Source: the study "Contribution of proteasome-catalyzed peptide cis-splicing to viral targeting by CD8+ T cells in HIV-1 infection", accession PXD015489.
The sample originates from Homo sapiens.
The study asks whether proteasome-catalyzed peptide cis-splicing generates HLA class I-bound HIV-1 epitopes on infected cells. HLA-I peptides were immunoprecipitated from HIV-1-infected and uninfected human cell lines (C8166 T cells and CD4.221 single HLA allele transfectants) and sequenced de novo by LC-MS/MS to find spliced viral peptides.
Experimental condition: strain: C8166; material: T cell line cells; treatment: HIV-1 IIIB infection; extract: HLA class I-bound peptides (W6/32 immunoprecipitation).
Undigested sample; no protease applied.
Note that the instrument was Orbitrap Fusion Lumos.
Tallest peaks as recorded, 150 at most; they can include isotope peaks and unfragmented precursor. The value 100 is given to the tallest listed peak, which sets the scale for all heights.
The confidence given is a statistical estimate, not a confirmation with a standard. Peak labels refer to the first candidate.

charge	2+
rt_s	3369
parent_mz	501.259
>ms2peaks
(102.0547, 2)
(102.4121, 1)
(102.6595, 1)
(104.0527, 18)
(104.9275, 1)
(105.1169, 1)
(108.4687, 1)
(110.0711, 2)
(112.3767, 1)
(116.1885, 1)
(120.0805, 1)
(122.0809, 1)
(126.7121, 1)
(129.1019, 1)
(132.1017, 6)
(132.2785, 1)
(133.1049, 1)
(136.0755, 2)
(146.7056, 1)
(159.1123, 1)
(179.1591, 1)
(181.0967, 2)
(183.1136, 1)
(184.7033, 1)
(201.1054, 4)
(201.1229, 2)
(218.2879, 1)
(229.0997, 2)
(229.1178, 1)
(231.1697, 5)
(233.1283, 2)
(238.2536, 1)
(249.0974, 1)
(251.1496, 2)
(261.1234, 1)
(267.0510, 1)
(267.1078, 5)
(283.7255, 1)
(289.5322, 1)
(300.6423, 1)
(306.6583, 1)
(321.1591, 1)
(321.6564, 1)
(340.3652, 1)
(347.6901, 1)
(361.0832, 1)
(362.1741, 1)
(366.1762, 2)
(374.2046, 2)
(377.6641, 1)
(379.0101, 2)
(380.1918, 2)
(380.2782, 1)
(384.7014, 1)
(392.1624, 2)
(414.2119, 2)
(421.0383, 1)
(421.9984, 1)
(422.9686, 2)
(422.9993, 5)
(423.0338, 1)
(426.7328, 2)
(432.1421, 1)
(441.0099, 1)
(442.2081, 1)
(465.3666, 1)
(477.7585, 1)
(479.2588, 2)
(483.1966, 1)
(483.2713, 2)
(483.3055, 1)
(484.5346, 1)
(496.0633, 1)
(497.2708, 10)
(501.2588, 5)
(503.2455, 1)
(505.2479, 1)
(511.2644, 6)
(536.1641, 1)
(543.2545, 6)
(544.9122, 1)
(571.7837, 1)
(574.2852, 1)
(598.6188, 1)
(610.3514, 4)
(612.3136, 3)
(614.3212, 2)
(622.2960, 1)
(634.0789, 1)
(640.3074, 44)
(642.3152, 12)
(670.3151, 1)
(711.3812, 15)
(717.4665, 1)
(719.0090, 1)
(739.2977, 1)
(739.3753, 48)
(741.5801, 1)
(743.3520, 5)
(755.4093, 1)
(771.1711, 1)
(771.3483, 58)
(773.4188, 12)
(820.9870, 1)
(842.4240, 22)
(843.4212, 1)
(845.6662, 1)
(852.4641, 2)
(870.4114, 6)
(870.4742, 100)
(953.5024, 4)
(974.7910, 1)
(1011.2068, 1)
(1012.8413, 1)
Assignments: 132.1017 = y1 +L; 231.1697 = y2 +V; 497.2708 = y4 +HE; 610.3514 = y5 +L; 773.4188 = y6 +Y; 870.4742 = y7 +P; 229.0997 = b2 +MP; 392.1624 = b3 +Y; 505.2479 = b4 +L; 321.6564 = b5²⁺ +H; 771.3483 = b6 +E; 870.4114 = b7 +V; 479.2588 = y4-H2O; 755.4093 = y6-H2O; 852.4641 = y7-H2O; 426.7328 = y7-H2O²⁺; 201.1054 = a2; 743.3520 = a6; 842.4240 = a7; 501.2588 = precursor²⁺; 201.1229 = int(EV-CO); 229.1178 = int(EV); 233.1283 = int(PY-CO); 249.0974 = int(HE-H2O); 251.1496 = int(LH); 261.1234 = int(PY); 267.1078 = int(HE); 366.1762 = int(HEV); 374.2046 = int(PYL); 380.1918 = int(LHE); 414.2119 = int(YLH); 511.2644 = int(PYLH); 543.2545 = int(YLHE); 640.3074 = int(PYLHE); 739.3753 = int(PYLHEV); 102.0547 = immonium E; 104.0527 = immonium M; 110.0711 = immonium H; 136.0755 = immonium Y; 133.1049 = y1+i; 843.4212 = a7+i
Candidate: MPYLHEVL, very strong, 99%
Mods: none
Calculated mass: 1000.5052 Da
Backbone bonds with an ion: 7 of 7
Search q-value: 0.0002
Protein's organism: Homo sapiens